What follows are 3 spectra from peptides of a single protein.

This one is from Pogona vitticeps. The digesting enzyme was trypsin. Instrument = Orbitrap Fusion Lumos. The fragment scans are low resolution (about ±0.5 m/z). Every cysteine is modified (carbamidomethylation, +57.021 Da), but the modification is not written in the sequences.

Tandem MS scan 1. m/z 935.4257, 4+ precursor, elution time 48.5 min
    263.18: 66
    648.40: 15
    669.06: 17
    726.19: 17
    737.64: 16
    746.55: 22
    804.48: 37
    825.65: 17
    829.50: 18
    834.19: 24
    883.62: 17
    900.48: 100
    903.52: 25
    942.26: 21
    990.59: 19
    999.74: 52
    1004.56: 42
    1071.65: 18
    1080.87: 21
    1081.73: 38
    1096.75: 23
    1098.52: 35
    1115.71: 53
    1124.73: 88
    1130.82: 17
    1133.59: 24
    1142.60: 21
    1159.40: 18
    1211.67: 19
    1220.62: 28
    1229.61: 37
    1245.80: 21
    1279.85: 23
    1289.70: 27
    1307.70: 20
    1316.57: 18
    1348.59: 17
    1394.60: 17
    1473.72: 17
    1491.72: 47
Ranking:
#1 GHYKSQQAPPELNSESEDYSPSSSETVRSPNSPF (98%)
Assignments:
y2+ 263.18
y6+ 648.40
y7+ 804.48
y8+ 903.52
y9+ 1004.56
y10+ 1133.59
y11+ 1220.62
y12+ 1307.70
y13+ 1394.60
y14+ 1491.72
y14++ 746.55
b7+ 829.50
b8+ 900.48
b12++ 669.06
b13++ 726.19
b15++ 834.19
b17++ 942.26
b18++ 999.74
b19++ 1080.87
b20++ 1124.73
b31+++ 1130.82
y12-H2O+ 1289.70
y14-H2O+ 1473.72
b18-H2O++ 990.59
b20-H2O++ 1115.71

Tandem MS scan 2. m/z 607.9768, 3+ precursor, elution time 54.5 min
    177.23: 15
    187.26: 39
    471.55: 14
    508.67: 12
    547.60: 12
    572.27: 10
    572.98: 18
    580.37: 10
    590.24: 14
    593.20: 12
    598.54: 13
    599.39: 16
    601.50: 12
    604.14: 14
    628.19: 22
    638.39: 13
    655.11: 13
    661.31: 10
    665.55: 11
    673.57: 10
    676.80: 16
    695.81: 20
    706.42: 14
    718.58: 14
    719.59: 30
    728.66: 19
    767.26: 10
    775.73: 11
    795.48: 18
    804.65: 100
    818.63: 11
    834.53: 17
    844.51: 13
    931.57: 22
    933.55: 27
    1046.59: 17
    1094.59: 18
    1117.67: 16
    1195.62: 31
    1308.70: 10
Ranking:
#1 TIGDGNFAIVKECIER (99%)
Assignments:
y5+ 706.42
y6+ 834.53
y7+ 933.55
y8+ 1046.59
y9+ 1117.67
y12++ 718.58
y14++ 804.65
y14-H2O++ 795.48
a2+ 187.26

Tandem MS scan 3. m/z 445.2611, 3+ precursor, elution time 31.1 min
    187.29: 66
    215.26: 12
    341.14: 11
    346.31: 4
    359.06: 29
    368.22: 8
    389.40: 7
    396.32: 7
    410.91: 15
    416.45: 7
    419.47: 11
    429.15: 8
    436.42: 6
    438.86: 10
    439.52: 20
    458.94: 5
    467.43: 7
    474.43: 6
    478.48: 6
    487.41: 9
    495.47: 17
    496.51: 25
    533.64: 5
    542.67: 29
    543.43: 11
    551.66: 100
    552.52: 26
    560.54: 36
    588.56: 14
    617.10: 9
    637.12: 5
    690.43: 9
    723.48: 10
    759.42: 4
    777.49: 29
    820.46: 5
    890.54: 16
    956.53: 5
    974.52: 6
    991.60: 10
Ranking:
#1 TLQTLSSEKKAK (99%)
Assignments:
y3+ 346.31
y4+ 474.43
y6+ 690.43
y7+ 777.49
y7++ 389.40
y8+ 890.54
y9+ 991.60
y9++ 496.51
y10++ 560.54
y11++ 617.10
b2+ 215.26
y7-H2O+ 759.42
y9-NH3+ 974.52
y9-H2O++ 487.41
a2+ 187.29
prec-H2O+++ 439.52

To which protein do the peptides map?
non-specific serine/threonine protein kinase (DCLK1, A0A6J0SWQ0).

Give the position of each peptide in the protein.
TLQTLSSEKKAK (46-57), TIGDGNFAIVKECIER (395-410), GHYKSQQAPPELNSESEDYSPSSSETVRSPNSPF (707-740).

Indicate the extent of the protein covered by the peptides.
Sequence coverage is 8% (62 of 740 residues).